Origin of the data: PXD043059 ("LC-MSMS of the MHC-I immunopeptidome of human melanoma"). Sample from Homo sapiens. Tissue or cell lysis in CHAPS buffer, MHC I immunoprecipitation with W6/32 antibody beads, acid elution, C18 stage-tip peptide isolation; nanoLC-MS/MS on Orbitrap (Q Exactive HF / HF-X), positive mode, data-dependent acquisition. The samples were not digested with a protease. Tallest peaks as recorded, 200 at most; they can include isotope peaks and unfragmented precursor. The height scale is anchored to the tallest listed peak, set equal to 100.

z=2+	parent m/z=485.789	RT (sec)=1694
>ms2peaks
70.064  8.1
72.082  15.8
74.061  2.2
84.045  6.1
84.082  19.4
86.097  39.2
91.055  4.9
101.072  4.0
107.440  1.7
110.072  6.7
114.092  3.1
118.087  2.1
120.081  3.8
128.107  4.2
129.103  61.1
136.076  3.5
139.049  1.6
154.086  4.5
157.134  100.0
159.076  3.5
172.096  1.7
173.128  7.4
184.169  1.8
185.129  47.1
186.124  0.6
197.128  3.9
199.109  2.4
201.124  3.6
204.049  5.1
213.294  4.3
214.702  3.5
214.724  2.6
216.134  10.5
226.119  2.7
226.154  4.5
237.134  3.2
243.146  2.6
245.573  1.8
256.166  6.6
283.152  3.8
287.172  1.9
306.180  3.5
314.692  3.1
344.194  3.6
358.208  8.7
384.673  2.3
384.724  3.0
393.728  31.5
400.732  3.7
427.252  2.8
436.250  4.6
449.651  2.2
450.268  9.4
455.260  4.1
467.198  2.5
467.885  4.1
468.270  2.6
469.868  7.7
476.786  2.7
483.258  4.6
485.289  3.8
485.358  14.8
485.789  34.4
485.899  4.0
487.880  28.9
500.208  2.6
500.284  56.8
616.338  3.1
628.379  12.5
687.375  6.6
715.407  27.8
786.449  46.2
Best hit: AIASKPREV (prob. 0.99)
Calculated mass: 969.5607 Da; Explained intensity: 67%; Bonds covered: 6 of 8; Protein: Succinyl-CoA:3-ketoacid coenzyme A transferase 1, mitochondrial (OXCT1, P55809); Position in protein: 181-189; Neutral mass: 969.563 Da; Residues the ladder does not order: P6-E8
Peak annotations: P immonium at 70.064 | V immonium at 72.082 | E-H2O immonium at 84.045 | K-NH3 immonium at 84.082 | L/I immonium at 86.097 | y1 at 118.087 | a2 at 157.134 | int AS at 159.076 | b2 at 185.129 | int SK at 216.134 | int KP at 226.154 | b3 at 256.166 | int ASK at 287.172 | y5-NH3 2+ at 306.180 | y5 2+ at 314.692 | y6 2+ at 358.208 | y7-H2O 2+ at 384.724 | y7 2+ at 393.728 | b8 2+ at 427.252 | y8 2+ at 450.268 | prec-H2O 2+ at 476.786 | y4-NH3 at 483.258 | prec 2+ at 485.789 | y4 at 500.284 | y5 at 628.379 | y6 at 715.407 | y7 at 786.449